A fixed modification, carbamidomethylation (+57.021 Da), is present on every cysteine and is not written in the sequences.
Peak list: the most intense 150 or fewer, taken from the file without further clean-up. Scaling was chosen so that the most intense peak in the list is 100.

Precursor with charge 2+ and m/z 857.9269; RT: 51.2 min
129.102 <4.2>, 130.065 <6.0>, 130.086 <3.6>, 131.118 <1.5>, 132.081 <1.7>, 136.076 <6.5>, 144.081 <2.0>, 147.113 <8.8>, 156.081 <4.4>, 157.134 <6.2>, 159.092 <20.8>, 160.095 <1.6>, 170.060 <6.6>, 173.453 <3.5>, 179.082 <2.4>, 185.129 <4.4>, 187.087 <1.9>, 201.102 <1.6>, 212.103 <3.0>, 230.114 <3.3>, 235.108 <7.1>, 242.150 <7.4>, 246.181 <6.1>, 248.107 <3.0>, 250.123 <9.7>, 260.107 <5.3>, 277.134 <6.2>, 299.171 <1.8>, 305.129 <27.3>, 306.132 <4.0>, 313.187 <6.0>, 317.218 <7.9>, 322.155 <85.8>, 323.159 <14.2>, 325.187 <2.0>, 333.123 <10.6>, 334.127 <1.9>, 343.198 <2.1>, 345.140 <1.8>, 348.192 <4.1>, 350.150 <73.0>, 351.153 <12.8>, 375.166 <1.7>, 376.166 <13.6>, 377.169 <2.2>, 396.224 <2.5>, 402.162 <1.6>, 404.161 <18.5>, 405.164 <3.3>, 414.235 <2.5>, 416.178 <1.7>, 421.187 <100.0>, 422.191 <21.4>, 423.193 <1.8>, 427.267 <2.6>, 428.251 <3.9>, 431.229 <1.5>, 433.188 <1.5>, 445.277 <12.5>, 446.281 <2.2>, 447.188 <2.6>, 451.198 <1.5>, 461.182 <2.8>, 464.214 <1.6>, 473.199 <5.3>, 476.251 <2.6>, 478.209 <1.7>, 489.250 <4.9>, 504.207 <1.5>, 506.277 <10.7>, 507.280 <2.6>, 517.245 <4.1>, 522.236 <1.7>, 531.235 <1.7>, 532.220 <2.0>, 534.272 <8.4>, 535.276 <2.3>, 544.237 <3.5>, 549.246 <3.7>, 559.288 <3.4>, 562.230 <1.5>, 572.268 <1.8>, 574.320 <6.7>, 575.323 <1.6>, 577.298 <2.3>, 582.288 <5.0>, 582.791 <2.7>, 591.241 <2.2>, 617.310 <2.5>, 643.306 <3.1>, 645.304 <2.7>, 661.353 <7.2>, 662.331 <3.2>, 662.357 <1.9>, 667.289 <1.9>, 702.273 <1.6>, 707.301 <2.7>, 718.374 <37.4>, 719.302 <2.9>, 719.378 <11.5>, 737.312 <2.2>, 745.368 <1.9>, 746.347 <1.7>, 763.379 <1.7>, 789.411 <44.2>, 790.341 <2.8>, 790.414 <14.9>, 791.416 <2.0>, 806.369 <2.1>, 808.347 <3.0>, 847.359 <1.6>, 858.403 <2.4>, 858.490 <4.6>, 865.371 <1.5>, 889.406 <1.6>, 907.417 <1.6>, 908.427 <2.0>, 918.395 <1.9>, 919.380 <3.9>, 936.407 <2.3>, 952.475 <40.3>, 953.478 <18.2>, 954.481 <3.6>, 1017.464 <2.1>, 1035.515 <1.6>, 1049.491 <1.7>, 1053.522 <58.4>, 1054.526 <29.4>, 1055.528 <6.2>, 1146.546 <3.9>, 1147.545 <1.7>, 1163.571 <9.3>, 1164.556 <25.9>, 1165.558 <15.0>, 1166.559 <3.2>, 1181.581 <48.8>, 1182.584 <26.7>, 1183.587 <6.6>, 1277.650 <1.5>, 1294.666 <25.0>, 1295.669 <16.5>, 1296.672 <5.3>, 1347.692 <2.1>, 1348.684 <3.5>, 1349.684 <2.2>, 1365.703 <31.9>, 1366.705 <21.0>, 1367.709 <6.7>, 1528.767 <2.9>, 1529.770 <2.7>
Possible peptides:
1) WYAIQTYAGSEQAVK (very strong)
Mods: none
Formula: C79H115N19O24
Precursor mass error: +1.8 ppm
Share of listed intensity explained: 81%
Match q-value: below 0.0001
Precursor neutral mass: 1713.839 Da
Ion assignments:
129.10,y1-H2O
130.09,y1-NH3
136.08,immonium Y
147.11,y1
157.13,int AI-CO
159.09,immonium W
160.10,immonium W 13C
185.13,int AI
212.10,int QT-H2O
230.11,int QT
235.11,int YA
242.15,int IQ
246.18,y2
299.17,int QAV
313.19,int AIQ
317.22,y3
322.16,a2
323.16,a2 13C
325.19,int IQT-H2O
343.20,int IQT
345.14,int SEQ
348.19,int YAI
350.15,b2
351.15,b2 13C
402.16,int GSEQ
414.24,int AIQT
416.18,int SEQA
421.19,b3
422.19,b3 13C
423.19,b3 13C2
427.27,y4-H2O
428.25,y4-NH3
445.28,y4
446.28,y4 13C
464.21,int QTYA
476.25,int YAIQ
506.28,a4
507.28,a4 13C
534.27,b4
535.28,b4 13C
574.32,y5
575.32,y5 13C
582.29,y11-H2O++
582.79,y11-H2O++ 13C
645.30,b5-NH3
661.35,y6
662.33,b5
662.36,y6 13C
718.37,y7
719.38,y7 13C
745.37,b6-H2O
746.35,b6-NH3
763.38,b6
789.41,y8
790.41,y8 13C
791.42,y8 13C2
908.43,b7-H2O
952.48,y9
953.48,y9 13C
954.48,y9 13C2
1035.52,y10-H2O
1053.52,y10
1054.53,y10 13C
1055.53,y10 13C2
1163.57,y11-H2O
1164.56,y11-NH3
1165.56,y11-NH3 13C
1166.56,y11-NH3 13C2
1181.58,y11
1182.58,y11 13C
1183.59,y11 13C2
1277.65,y12-NH3
1294.67,y12
1295.67,y12 13C
1296.67,y12 13C2
1347.69,y13-H2O
1348.68,y13-NH3
1349.68,y13-NH3 13C
1365.70,y13
1366.71,y13 13C
1367.71,y13 13C2
1528.77,y14
1529.77,y14 13C

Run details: The study's record names Sulfurospirillum multivorans and Sulfurospirillum cavolei NBRC 109482. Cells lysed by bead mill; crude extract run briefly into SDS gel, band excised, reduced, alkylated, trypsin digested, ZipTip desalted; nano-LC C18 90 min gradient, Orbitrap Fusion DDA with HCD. Experimental condition: material: cells; extract: crude extract, short SDS gel cleanup. enzyme=trypsin. Fragmentation was carried out by HCD, with Orbitrap Fusion as the instrument.